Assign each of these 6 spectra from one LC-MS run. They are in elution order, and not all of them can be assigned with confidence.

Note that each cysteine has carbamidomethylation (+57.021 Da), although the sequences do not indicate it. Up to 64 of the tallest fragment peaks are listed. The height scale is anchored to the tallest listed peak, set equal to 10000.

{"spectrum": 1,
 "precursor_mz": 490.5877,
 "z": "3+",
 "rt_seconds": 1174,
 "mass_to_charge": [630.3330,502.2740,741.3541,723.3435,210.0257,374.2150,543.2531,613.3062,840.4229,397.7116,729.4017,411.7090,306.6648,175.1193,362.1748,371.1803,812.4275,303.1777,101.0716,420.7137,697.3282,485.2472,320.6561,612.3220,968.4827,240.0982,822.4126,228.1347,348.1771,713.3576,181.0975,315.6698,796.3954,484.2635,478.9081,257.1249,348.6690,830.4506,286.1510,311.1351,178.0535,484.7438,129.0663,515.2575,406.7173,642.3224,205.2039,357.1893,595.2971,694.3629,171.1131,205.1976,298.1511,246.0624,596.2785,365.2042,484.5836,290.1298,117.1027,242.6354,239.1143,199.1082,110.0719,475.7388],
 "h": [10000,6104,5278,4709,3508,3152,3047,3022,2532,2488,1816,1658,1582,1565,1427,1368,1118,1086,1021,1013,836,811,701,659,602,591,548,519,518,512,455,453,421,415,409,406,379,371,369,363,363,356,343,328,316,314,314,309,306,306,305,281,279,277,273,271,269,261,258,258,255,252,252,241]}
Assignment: GAREEPTVQQAQR (prob. 99%)
Ions assigned: 630.3330 y5, 502.2740 y4, 741.3541 b7, 723.3435 b7-H2O, 374.2150 y3, 543.2531 b5, 613.3062 y5-NH3, 840.4229 b8, 729.4017 y6, 411.7090 b8-H2O^2, 175.1193 y1, 362.1748 b7-H2O^2, 371.1803 b7^2, 812.4275 a8, 303.1777 y2, 101.0716 a2, 420.7137 b8^2, 485.2472 y4-NH3, 320.6561 b6^2, 968.4827 b9, 822.4126 b8-H2O, 228.1347 int. VQ, 713.3576 a7, 181.0975 int. PT-H2O, 315.6698 y5^2, 484.2635 y4-H2O, 257.1249 int. QQ, 830.4506 y7, 286.1510 y2-NH3, 484.7438 b9^2, 129.0663 b2, 515.2575 a5, 357.1893 y3-NH3, 171.1131 int. PT-CO, 365.2042 y6^2, 484.5836 p-H2O^3, 199.1082 int. PT, 475.7388 b9-H2O^2

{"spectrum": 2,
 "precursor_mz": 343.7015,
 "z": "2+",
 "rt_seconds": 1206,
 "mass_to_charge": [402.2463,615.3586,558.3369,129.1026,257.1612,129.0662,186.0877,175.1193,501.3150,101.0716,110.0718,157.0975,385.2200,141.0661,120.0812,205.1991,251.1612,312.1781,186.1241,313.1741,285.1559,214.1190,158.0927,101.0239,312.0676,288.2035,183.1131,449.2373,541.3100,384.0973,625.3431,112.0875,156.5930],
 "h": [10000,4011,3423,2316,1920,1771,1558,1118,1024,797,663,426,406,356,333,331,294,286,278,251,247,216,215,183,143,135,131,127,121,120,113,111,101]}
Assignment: AGGVGGLR (prob. 99%)
Ions assigned: 402.2463 y4, 615.3586 y7, 558.3369 y6, 129.1026 int. GV-CO, 257.1612 a4, 129.0662 b2, 186.0877 b3, 175.1193 y1, 501.3150 y5, 101.0716 a2, 157.0975 int. GV, 385.2200 y4-NH3, 251.1612 y5^2, 285.1559 b4, 214.1190 int. GGV, 158.0927 a3, 288.2035 y2, 541.3100 y6-NH3, 112.0875 Imm-R-NH3

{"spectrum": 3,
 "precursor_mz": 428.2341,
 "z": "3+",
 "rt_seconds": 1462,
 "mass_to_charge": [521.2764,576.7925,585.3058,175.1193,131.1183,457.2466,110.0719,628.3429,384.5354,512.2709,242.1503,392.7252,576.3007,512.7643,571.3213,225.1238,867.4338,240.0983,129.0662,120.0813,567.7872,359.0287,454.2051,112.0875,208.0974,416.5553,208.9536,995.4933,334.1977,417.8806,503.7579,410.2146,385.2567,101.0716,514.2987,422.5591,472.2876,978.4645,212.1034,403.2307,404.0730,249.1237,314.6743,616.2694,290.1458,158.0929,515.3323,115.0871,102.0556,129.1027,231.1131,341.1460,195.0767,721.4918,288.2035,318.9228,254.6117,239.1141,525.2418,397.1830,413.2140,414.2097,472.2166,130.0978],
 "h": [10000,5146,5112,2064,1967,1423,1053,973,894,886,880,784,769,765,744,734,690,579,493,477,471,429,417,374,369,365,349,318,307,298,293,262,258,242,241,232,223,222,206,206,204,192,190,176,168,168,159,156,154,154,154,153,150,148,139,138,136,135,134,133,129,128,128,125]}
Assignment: LQQERPQLDR (prob. 99%)
Ions assigned: 521.2764 y8^2, 576.7925 y9-NH3^2, 585.3058 y9^2, 175.1193 y1, 457.2466 y7^2, 628.3429 y5, 512.2709 y8-H2O^2, 242.1503 b2, 392.7252 y6^2, 576.3007 y9-H2O^2, 512.7643 y8-NH3^2, 225.1238 b2-NH3, 112.0875 Imm-R-NH3, 101.0716 Imm-Q, 422.5591 p-NH3^3, 403.2307 y3, 314.6743 y5^2, 290.1458 y2, 158.0929 y1-NH3, 102.0556 Imm-E, 414.2097 int. QER

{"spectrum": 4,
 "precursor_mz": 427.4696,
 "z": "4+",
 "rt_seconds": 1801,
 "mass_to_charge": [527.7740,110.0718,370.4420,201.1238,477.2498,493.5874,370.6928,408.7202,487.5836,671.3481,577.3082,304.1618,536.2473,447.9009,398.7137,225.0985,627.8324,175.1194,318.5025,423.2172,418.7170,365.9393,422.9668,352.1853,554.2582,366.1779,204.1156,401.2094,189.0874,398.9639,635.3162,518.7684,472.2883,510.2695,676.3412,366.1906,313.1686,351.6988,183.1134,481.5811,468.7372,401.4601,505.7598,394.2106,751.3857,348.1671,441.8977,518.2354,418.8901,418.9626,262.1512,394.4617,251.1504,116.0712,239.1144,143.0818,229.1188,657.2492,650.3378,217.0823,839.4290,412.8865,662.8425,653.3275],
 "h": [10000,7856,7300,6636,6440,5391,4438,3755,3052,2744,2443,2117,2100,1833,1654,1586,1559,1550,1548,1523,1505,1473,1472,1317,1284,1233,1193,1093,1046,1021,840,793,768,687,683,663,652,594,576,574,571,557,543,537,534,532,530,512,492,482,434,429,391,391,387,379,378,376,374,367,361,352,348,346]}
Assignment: DLHSTVTHNIREER (prob. 99%)
Ions assigned: 527.7740 y8^2, 110.0718 Imm-H, 370.4420 y12^4, 201.1238 a2, 477.2498 y7^2, 493.5874 y12^3, 370.6928 y12^4+i, 408.7202 y6^2, 671.3481 y11^2, 577.3082 y9^2, 304.1618 y2, 536.2473 b5-H2O, 447.9009 y11^3, 398.7137 y13^4, 225.0985 int. HS, 627.8324 y10^2, 175.1194 y1, 318.5025 y7^3, 423.2172 p-NH3^4, 422.9668 p-H2O^4, 352.1853 y8^3, 554.2582 b5, 366.1779 b3, 189.0874 int. ST, 398.9639 y13^4+i, 635.3162 b6-H2O, 518.7684 y8-H2O^2, 351.6988 y5^2, 468.7372 y7-NH3^2, 348.1671 b3-H2O, 418.8901 y10^3, 251.1504 int. LH, 239.1144 int. TH, 229.1188 b2, 653.3275 b6

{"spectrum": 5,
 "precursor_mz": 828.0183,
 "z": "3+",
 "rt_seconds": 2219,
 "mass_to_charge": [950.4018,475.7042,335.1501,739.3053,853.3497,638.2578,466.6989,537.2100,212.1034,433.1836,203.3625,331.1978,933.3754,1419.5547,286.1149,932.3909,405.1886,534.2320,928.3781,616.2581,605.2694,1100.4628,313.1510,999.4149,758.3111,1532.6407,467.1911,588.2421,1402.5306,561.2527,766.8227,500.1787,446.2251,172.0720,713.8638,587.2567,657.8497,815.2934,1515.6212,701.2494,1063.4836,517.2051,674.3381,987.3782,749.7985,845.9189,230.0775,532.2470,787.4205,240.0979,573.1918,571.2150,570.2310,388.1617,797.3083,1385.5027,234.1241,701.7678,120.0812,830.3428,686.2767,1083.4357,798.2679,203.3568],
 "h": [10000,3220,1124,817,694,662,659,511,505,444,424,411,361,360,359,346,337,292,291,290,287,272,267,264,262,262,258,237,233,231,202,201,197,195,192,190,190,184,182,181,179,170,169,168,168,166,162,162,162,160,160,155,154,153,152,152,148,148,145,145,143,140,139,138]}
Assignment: GNNFTANQNNDDNIPNTTSDCR (prob. 99%)
Ions assigned: 950.4018 y8, 475.7042 y8^2, 335.1501 y2, 739.3053 y6, 853.3497 y7, 638.2578 y5, 466.6989 y8-H2O^2, 537.2100 y4, 212.1034 int. PN, 433.1836 b4, 933.3754 y8-NH3, 1419.5547 b13, 286.1149 b3, 932.3909 y8-H2O, 405.1886 a4, 534.2320 b5, 616.2581 int. PNTTSD, 605.2694 b6, 313.1510 int. PNT, 1532.6407 b14, 467.1911 y8-NH3^2, 588.2421 b6-NH3, 1402.5306 b13-NH3, 172.0720 b2, 587.2567 b6-H2O, 1515.6212 b14-NH3, 1063.4836 y9, 517.2051 b5-NH3, 230.0775 int. ND, 532.2470 y9^2, 120.0812 Imm-F, 830.3428 b8-NH3

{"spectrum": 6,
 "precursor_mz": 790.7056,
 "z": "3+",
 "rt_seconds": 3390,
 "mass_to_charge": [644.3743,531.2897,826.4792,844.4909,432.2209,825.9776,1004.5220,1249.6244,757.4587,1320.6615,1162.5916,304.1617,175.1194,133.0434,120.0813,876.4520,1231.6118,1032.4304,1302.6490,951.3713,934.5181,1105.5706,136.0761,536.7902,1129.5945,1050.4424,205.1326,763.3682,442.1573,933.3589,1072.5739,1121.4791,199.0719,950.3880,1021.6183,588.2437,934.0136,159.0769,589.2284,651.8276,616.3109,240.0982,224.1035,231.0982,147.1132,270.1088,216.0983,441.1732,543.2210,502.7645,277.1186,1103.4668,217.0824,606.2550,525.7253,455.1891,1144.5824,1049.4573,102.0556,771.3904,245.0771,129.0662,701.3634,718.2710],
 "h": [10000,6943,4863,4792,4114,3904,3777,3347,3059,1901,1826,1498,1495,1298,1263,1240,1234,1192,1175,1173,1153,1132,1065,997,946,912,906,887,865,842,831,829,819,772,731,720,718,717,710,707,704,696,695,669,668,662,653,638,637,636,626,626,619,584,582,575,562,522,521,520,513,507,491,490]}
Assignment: ESANGFETN[+0.9840]VASGTCSIIVQER (prob. 80%); else ESAN[+0.9840]GFETNVASGTCSIIVQER (prob. 15%)
The fragments leave the site open.
Ions assigned (top candidate): 644.3743 y5, 531.2897 y4, 826.4792 y7-H2O, 844.4909 y7, 432.2209 y3, 1004.5220 y8, 1249.6244 y11, 757.4587 y6, 1320.6615 y12, 1162.5916 y10, 304.1617 y2, 175.1194 y1, 133.0434 Imm-C(cam), 120.0813 Imm-F, 1231.6118 y11-H2O, 1032.4304 b10-H2O, 1302.6490 y12-H2O, 951.3713 b9, 1105.5706 y9, 1050.4424 b10, 442.1573 b5-NH3, 933.3589 b9-H2O, 1121.4791 b11, 199.0719 b2-H2O, 588.2437 b6-H2O, 159.0769 int. SA, 589.2284 b6-NH3, 651.8276 y12-H2O^2, 616.3109 y11-H2O^2, 231.0982 int. ET, 270.1088 b3-H2O, 216.0983 int. ASG, 441.1732 b5-H2O, 502.7645 y8^2, 277.1186 int. FE, 1103.4668 b11-H2O, 217.0824 b2, 606.2550 b6, 1144.5824 y10-H2O, 102.0556 a1, 701.3634 y13-H2O^2, 718.2710 b7-NH3

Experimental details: Organism: Homo sapiens. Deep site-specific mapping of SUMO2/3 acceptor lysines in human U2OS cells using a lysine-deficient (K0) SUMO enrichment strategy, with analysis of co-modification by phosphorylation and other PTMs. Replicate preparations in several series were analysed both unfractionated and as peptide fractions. Sample conditions: strain: U2OS; material: cells; method: Q Exactive HF; fraction: F1. Digestion protease: trypsin. Dissociation method: HCD.